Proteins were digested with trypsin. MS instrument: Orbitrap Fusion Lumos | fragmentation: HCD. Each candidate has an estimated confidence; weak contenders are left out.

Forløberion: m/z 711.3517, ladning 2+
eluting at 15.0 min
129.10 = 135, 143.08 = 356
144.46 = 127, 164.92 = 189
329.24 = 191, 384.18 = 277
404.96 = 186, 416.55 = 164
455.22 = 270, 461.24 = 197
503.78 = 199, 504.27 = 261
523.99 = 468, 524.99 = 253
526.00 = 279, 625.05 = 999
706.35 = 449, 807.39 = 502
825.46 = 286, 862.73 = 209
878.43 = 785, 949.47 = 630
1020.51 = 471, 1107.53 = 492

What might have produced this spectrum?
AAATSAAATSASGTQR
Confidence: firm, 99%
Competing matches: none

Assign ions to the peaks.
143.08 b2
384.18 b5-H2O
455.22 b6-H2O
461.24 y4
706.35 y7
807.39 y8
878.43 y9
949.47 y10
1020.51 y11
1107.53 y12

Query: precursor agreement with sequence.
With a calculated m/z of 711.3526, the error comes to -1.3 ppm.

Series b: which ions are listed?
b2.

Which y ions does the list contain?
y4, y7, y8, y9, y10, y11 and y12.